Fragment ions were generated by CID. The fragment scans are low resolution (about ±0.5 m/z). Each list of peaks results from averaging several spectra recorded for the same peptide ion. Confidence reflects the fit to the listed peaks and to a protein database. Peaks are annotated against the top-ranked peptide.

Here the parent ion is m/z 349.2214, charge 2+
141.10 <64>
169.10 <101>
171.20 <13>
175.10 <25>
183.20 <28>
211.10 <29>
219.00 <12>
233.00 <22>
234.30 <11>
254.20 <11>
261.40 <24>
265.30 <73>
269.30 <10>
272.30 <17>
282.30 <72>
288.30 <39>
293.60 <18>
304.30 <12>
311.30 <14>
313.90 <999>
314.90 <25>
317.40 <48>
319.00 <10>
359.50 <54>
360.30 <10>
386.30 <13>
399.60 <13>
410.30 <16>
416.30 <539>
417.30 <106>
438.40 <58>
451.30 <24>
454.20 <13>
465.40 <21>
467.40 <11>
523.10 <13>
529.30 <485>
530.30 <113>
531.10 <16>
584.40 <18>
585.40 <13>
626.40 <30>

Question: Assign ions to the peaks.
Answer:
y1: 175.10
y2: 288.30
y3: 359.50
y4: 416.30
y5: 529.30
y6: 626.40
y6++: 313.90
b2: 169.10
b3: 282.30
a2: 141.10
y4 iso1: 417.30
y5 iso1: 530.30

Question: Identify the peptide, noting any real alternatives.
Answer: APLGALR [99%]

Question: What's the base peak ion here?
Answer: That peak, m/z 313.90, is y6++: the last 6 residues (PLGALR), charge 2+.

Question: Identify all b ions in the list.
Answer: b2 and b3.